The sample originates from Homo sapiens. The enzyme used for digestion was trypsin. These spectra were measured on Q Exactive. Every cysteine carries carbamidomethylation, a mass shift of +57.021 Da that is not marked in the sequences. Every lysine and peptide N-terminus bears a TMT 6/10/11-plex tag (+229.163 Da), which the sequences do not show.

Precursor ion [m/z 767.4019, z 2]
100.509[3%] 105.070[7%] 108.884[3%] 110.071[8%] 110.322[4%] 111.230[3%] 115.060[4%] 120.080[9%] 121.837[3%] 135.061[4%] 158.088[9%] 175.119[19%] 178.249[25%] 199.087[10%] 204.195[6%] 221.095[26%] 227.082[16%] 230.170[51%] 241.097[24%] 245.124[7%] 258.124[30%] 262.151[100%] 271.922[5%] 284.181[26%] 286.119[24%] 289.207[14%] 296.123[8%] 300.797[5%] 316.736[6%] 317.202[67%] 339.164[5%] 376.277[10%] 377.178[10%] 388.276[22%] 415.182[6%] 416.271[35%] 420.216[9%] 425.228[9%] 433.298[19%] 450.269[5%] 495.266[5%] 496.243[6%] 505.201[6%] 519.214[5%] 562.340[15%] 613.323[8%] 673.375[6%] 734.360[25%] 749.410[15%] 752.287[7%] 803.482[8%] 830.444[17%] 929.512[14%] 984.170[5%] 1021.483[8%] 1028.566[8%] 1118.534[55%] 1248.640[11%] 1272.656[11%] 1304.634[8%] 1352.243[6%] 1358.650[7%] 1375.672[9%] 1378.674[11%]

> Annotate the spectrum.
262.151 y2, 317.202 b1, 1118.534 y10, 230.170 whole tag, 416.271 b2, 388.276 a2, 175.119 y1, 830.444 b6, 929.512 b7, 289.207 a1, 1272.656 b10, 377.178 y3, 613.323 internal-PSETVV, 1021.483 y9, 245.124 y2-NH3, 415.182 internal-PSET

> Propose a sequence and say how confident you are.
#1 SVPSETVVEDSR 0.99